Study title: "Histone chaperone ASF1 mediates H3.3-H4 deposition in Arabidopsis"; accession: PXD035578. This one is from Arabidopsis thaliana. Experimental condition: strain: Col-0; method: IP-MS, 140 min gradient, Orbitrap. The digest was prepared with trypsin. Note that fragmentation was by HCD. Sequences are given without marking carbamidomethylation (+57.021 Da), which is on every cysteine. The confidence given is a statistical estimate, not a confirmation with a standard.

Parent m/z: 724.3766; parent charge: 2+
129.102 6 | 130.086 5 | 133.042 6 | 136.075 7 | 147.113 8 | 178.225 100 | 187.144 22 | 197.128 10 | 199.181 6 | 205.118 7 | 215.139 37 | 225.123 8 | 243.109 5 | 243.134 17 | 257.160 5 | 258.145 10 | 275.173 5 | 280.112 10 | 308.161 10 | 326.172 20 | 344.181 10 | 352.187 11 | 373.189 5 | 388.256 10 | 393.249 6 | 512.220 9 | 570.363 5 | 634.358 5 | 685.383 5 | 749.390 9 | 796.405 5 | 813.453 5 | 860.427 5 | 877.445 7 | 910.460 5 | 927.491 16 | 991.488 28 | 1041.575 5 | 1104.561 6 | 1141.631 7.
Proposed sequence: ELTINQDM(ox)VLQK, 99%
PTMs: oxidation on M8; Elemental formula: C61H106N16O22S; Mass error: -0.1 ppm; Matched intensity: 49%; Measured neutral mass: 1446.739 Da; Residues whose order the peaks leave open: E1-L2, M8-V9
Interpreted peaks: 215.139 a_2+, 991.488 y_8+, 326.172 b_3-H2O+, 243.134 b_2+, 927.491 y_8-CH4SO+, 258.145 y_2-NH3+, 388.256 y_3+, 344.181 b_3+, 749.390 y_6+, 225.123 b_2-H2O+, 147.113 y_1+, 877.445 y_7+, 129.102 y_1-H2O+, 1104.561 y_9+, 634.358 y_5+, 130.086 y_1-NH3+, 243.109 int. NQ, 570.363 y_5-CH4SO+, 275.173 y_2+, 685.383 y_6-CH4SO+, 257.160 y_2-H2O+, 860.427 y_7-NH3+